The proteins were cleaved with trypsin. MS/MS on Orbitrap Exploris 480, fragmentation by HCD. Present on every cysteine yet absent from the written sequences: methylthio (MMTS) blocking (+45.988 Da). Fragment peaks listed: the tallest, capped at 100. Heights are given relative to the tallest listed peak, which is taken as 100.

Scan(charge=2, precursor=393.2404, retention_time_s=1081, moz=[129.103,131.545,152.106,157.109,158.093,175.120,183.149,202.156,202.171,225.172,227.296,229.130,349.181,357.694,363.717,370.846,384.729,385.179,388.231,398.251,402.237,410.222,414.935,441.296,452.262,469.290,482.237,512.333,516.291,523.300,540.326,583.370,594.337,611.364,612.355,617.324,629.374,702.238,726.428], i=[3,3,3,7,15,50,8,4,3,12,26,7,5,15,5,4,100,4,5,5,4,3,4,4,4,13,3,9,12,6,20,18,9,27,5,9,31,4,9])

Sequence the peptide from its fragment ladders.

For precursor m/z 393.2404 and charge 2+: neutral mass 784.466 Da.

y series, C-terminal residue first, counted from water plus a proton (19.018):
y1 175.120: +156.102 = R
y? 388.231: +213.111 = possibly G + R, or N + V (order not shown)
y? 516.291: +128.060 = Q
y? 629.374: +113.083 = L/I
Subtracting the last y ion from MH+: 156.10 = R

In the b series, reading runs from the N-terminus and begins at a proton (1.007):
b? 398.251: +397.244 = a gap, not read here
b? 469.290: +71.039 = A
b? 540.326: +71.036 = A
b? 611.364: +71.038 = A
Final b -> MH+ less water: 156.10 = R

The spectrum is assigned to RLQAAAR, calculated mass 784.467 Da. Caveat: nothing in these steps tells L from I.

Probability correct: 99%
What each peak is:
157.11 y1-18
158.09 y1-17
175.12 y1
229.13 y2-17
384.73 precursor-17(2+)
388.23 y4
398.25 b3
441.30 a4
452.26 b4-17
469.29 b4
512.33 a5
516.29 y5
523.30 b5-17
540.33 b5
583.37 a6
594.34 b6-17
611.36 b6
629.37 y6